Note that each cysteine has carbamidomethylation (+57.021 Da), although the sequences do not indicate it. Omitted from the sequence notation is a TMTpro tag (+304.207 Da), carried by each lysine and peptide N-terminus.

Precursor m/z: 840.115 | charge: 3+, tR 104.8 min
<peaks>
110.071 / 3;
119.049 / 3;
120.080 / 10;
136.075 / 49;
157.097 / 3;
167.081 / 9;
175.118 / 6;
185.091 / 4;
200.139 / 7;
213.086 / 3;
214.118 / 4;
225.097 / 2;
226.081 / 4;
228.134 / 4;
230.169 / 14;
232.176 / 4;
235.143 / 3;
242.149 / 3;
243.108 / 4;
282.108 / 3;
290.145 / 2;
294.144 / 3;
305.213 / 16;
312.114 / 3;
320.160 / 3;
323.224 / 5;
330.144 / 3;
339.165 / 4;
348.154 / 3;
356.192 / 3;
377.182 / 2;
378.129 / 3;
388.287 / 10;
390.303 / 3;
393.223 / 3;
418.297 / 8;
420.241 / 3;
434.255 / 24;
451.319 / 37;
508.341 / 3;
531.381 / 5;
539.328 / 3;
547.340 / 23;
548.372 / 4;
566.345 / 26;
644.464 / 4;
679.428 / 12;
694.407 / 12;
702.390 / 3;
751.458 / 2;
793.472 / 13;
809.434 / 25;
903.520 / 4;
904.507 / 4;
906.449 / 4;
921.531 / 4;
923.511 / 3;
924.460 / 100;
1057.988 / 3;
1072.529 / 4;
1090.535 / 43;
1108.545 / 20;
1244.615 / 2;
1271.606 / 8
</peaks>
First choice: ELFDDPSYVNIQNLDK - 99%
PTMs: only the fixed ones | Molecular formula: C101[13C]14H178N22[15N]4O36 | Calculated monoisotopic mass: 2517.3248 Da | Cleavages seen: 12 of 15 | Protein match: SHC-transforming protein 1 (Shc1, P98083) | Organism: Mus musculus | Measured neutral mass: 2517.323 Da | Order taken from the database: P6-S7, V9-I11
Assigned peaks: y1 (451.32), y2 (566.35), y3 (679.43), y4 (793.47), y5 (921.53), b1 (434.26), b2 (547.34), b3 (694.41), b4 (809.43), b5 (924.46), b7 (1108.55), b8 (1271.61), y5-H2O (903.52), y5-NH3 (904.51), b5-H2O (906.45), b7-H2O (1090.54), internal PS-CO (157.10), internal PS-H2O (167.08), internal PS (185.09), internal NI-CO (200.14), internal DP (213.09), internal VN (214.12), internal NI (228.13), internal IQ (242.15), internal QN (243.11), internal PSY-H2O (330.14), internal PSY (348.15), internal NIQ (356.19), internal YVN (377.18), internal FDD (378.13), imm F (120.08), imm Y (136.08), whole tag (305.21)

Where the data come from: Sample source (organism): Mus musculus. Conditions of this sample: material: chondrocytes; extract: total protein (unenriched); fraction: 11. Protease: trypsin. Which instrument? Orbitrap Fusion Lumos.